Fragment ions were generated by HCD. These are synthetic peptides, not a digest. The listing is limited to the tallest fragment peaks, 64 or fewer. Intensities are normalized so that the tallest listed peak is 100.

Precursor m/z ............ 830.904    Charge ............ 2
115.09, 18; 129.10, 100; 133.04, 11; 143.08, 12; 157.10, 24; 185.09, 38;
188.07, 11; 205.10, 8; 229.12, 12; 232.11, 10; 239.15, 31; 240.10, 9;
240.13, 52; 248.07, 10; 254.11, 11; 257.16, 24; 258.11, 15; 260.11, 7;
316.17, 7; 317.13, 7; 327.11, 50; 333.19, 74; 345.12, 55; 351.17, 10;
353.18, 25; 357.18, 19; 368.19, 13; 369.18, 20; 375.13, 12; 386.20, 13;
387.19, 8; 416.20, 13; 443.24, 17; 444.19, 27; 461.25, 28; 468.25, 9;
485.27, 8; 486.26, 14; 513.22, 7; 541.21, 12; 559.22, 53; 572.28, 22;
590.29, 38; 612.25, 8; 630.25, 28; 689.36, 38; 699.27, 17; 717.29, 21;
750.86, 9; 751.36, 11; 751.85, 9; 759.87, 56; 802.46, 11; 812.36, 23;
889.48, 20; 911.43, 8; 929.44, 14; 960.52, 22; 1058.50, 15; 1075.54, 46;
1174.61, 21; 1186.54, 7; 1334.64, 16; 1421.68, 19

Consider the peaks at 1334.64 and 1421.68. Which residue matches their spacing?
gap=87.04; residue=serine (S); residue mass=87.03

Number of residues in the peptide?
15 residues.

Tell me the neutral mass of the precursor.
1659.793 Da, the result of (m/z minus 1.00728) times 2.

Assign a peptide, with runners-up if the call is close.
AAPSC[Carbamidomethyl]VDASIVEQKW (prob. 99%)

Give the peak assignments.
m/z 115.09: a2
m/z 133.04: immonium C(cam)
m/z 143.08: b2
m/z 205.10: y1
m/z 240.13: b3
m/z 316.17: y2-NH3
m/z 327.11: int(PSC[Carbamidomethyl]-H2O)
m/z 333.19: y2
m/z 345.12: int(PSC[Carbamidomethyl])
m/z 357.18: int(VEQ)
m/z 368.19: int(EQK-H2O)
m/z 375.13: int(C[Carbamidomethyl]VD)
m/z 386.20: int(EQK)
m/z 387.19: int(DASI)
m/z 443.24: y3-H2O
m/z 444.19: int(PSC[Carbamidomethyl]V)
m/z 461.25: y3
m/z 485.27: int(VEQK)
m/z 559.22: int(PSC[Carbamidomethyl]VD)
m/z 572.28: y4-H2O
m/z 590.29: y4
m/z 630.25: int(PSC[Carbamidomethyl]VDA)
m/z 689.36: y5
m/z 750.86: y13-H2O(2+)
m/z 751.36: y13-NH3(2+)
m/z 759.87: y13(2+)
m/z 889.48: y7
m/z 960.52: y8
m/z 1075.54: y9
m/z 1174.61: y10
m/z 1334.64: y11
m/z 1421.68: y12